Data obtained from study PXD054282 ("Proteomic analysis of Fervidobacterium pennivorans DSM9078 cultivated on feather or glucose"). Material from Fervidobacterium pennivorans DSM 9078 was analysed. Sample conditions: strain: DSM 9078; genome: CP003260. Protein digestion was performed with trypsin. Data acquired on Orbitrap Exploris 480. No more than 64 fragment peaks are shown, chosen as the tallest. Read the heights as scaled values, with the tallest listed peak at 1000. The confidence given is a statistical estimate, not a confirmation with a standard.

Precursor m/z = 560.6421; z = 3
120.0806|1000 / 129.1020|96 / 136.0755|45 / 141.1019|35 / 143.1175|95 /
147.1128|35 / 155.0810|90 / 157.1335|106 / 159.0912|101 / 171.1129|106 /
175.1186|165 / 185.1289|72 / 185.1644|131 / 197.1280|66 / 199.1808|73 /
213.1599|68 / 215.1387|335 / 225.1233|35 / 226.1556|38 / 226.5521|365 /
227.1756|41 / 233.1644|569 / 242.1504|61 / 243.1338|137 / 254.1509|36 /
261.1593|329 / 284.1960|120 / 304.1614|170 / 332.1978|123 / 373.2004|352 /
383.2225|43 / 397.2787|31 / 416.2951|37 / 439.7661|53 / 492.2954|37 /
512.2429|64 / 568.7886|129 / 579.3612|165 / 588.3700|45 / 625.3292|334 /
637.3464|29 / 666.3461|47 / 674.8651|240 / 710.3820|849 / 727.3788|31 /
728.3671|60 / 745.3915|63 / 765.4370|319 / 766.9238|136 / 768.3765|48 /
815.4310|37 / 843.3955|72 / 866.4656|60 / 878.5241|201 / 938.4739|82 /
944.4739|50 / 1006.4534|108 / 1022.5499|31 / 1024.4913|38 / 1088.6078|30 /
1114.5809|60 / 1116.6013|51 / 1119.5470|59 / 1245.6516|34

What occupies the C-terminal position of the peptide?
Arginine (R)

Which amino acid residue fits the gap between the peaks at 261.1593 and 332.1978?
A gap of 71.0385 fits alanine (A), residue mass 71.0371.

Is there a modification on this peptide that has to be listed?
No, there is none to report.

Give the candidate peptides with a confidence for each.
FLAVLLYDVGREER
Posterior probability: 99%

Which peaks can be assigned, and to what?
y(1) = 175.1186; y(2) = 304.1614; y(6) = 745.3915; y(6) 2+ = 373.2004; y(8) 2+ = 512.2429; y(9) 2+ = 568.7886; y(10) 2+ = 625.3292; y(11) 2+ = 674.8651; y(12) 2+ = 710.3820; y(13) 2+ = 766.9238; b(2) = 261.1593; b(3) = 332.1978; y(6)-H2O = 727.3788; y(6)-NH3 = 728.3671; y(7)-NH3 = 843.3955; y(8)-NH3 = 1006.4534; y(9)-NH3 = 1119.5470; y(11)-NH3 2+ = 666.3461; a(2) = 233.1644; internal-AV-CO = 143.1175; internal-LA-CO = 157.1335; internal-AV = 171.1129; internal-LA = 185.1289; internal-LL-CO = 199.1808; internal-LL = 227.1756; internal-LAV = 284.1960; internal-LAVL = 397.2787; immonium F = 120.0806; immonium Y = 136.0755
Apparently also in the isolation window: VLQNLGIEWHFIGR, 3+, precursor 561.31. Ions: b(2) = 213.1599; y(4) = 492.2954; y(6) = 815.4310; y(7) = 944.4739; y(9) = 1114.5809